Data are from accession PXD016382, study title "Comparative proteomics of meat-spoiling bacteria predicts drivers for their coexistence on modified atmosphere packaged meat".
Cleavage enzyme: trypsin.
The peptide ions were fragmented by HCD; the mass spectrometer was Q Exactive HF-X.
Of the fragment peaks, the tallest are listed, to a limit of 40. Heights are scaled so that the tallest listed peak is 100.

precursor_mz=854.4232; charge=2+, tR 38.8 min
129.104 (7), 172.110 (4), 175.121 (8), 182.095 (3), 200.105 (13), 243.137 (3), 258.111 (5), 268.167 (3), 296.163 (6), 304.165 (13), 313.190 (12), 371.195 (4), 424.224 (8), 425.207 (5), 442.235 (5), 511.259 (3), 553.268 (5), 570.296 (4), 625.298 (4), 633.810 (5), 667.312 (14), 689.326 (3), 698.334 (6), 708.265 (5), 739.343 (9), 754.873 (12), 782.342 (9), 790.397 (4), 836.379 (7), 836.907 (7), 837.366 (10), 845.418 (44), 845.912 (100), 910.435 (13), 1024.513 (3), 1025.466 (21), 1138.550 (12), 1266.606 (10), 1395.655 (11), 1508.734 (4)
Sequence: QAIEQIDKDSFEER
Confidence: 99%
Modified residues: none; Chemical formula: C72H114N20O28; Matched intensity: 88%; Backbone bonds with an ion: 11 of 13; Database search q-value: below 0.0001; Residues the ladder does not order: S10-E12
Marked peaks:
* 172.110 = a2
* 175.121 = y1
* 182.095 = b2-18
* 200.105 = b2
* 243.137 = int. IE
* 258.111 = int. EQ
* 296.163 = b3-17
* 304.165 = y2
* 313.190 = b3
* 371.195 = int. IEQ
* 424.224 = b4-18
* 425.207 = b4-17
* 442.235 = b4
* 553.268 = b5-17
* 570.296 = b5
* 625.298 = y10-17(2+)
* 633.810 = y10(2+)
* 667.312 = y5
* 689.326 = y11-18(2+)
* 698.334 = y11(2+)
* 754.873 = y12(2+)
* 782.342 = y6
* 790.397 = y13(2+)
* 845.418 = parent-18(2+)
* 845.912 = parent-17(2+)
* 910.435 = y7
* 1024.513 = b9-17
* 1025.466 = y8
* 1138.550 = y9
* 1266.606 = y10
* 1395.655 = y11
* 1508.734 = y12